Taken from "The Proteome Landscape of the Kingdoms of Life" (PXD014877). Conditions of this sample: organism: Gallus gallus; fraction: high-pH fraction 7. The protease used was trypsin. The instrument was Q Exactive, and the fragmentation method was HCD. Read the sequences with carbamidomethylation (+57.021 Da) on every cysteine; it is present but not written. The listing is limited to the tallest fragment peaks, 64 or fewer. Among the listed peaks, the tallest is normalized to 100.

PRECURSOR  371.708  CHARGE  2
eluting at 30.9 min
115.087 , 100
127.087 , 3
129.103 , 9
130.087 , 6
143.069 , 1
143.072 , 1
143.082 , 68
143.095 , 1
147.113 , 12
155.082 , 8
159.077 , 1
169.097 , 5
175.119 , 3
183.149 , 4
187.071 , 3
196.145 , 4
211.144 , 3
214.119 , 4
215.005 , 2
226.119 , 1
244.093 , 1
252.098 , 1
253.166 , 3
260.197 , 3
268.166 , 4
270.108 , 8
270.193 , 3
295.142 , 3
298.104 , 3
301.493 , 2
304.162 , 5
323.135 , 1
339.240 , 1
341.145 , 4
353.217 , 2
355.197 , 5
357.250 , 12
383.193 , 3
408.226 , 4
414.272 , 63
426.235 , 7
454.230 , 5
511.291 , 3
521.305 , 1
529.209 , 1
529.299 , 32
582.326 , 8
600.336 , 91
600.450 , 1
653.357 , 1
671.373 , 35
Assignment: AAADGPLK (0.99)
Formula: C32H55N9O11 | Calculated mass: 741.4021 Da | Matched intensity: 88% | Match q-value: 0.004 | Protein: Glyceraldehyde-3-phosphate dehydrogenase (GAPDH, P00356) | Protein's organism: Gallus gallus | Measured neutral mass: 741.401 Da | Order not shown by the fragments: none
Fragment ions: a2 (115.087); y6 (600.336); b2 (143.082); y4 (414.272); y7 (671.373); y5 (529.299); y3 (357.250); y1 (147.113); y1-H2O (129.103); GP internal (155.082); y6-H2O (582.326); DGP internal (270.108); y1-NH3 (130.087); ADGP internal (341.145); GPL internal (268.166); PL-CO internal (183.149); b3 (214.119); y2 (260.197); PL internal (211.144); DGPL internal (383.193); GP-CO internal (127.087); AD internal (187.071); y5-H2O (511.291); y7-H2O (653.357); AD-CO internal (159.077); ADG internal (244.093); y3-H2O (339.240)